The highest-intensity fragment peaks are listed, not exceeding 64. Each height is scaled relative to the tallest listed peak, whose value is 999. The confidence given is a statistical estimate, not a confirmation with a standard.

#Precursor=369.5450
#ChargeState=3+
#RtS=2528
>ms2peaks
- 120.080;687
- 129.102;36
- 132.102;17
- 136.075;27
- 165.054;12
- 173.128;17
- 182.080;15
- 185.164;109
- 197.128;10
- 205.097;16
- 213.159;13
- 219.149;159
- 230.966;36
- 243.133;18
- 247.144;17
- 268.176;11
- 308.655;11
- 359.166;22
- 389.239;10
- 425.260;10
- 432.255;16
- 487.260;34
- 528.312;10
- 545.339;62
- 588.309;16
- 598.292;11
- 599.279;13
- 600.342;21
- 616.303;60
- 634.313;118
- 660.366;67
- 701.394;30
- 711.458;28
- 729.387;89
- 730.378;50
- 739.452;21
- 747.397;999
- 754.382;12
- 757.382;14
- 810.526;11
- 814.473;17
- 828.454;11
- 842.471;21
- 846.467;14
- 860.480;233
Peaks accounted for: 132.10 y1, 389.24 y3, 545.34 y4, 660.37 y5, 747.40 y6, 860.48 y7, 247.14 b2, 243.13 y2-H2O, 528.31 y4-NH3, 729.39 y6-H2O, 730.38 y6-NH3, 842.47 y7-H2O, 219.15 a2, 185.16 VI-CO internal, 213.16 VI internal, 359.17 SDR internal, 487.26 SDRK internal, 120.08 Imm-F
Suggested sequence: FVISDRKEL - secure
Modified residues: none
Precursor mass error: +0.0 ppm
Explained intensity: 81%
Backbone bonds with an ion: 6 of 8
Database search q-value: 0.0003
Protein: Coactosin-like protein (COTL1, Q14019)

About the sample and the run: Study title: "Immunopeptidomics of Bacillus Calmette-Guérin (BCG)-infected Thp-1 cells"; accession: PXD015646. Take into account that no protease digestion was applied to these peptides. Measured on Orbitrap Fusion Lumos.